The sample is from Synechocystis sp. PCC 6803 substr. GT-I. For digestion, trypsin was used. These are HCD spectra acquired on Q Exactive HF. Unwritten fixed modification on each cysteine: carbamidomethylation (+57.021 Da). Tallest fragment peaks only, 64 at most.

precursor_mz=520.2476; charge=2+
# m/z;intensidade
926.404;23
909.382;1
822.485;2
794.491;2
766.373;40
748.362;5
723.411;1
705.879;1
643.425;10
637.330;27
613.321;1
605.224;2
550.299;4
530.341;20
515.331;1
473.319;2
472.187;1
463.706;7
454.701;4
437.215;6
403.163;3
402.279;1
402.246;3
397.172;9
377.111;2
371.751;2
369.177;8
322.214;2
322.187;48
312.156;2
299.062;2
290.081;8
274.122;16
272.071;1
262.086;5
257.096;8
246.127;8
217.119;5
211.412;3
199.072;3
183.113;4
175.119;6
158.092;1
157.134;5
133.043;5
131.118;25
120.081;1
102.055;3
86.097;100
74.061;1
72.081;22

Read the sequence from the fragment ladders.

In neutral form, the 2+ precursor at m/z 520.2476 has a mass of 1038.481 Da.

Reading from the C-terminal end, the y series starts at water plus a proton (19.018):
y1 175.119: +156.101 = R
y2 322.187: +147.068 = F
y3 437.215: +115.028 = D
y4 550.299: +113.084 = L/I
y5 637.330: +87.031 = S
y6 766.373: +129.043 = E
y7 926.404: +160.031 = C(+57.02)
Subtracting the last y ion from MH+: 113.08 = L/I

The b series is read from the N-terminus and starts from a proton (1.007):
b2 274.122: +273.115 = a gap, perhaps C(+57.02) + L/I, or S + W
b3 403.163: +129.041 = E

The peptide ICESLDFR is the match, with a theoretical mass of 1038.480 Da. These steps cannot tell L from I.

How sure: 0.99
Identified fragments:
m/z 175.119: y1+
m/z 322.187: y2+
m/z 437.215: y3+
m/z 550.299: y4+
m/z 637.330: y5+
m/z 766.373: y6+
m/z 926.404: y7+
m/z 463.706: y7++
m/z 274.122: b2+
m/z 403.163: b3+
m/z 158.092: y1-NH3+
m/z 748.362: y6-H2O+
m/z 909.382: y7-NH3+
m/z 454.701: y7-H2O++
m/z 472.187: b4-H2O+
m/z 246.127: a2+
m/z 262.086: internal CE-CO
m/z 272.071: internal CE-H2O
m/z 290.081: internal CE
m/z 377.111: internal CES
m/z 86.097: immonium L/I
m/z 102.055: immonium E
m/z 120.081: immonium F
m/z 133.043: immonium C(cam)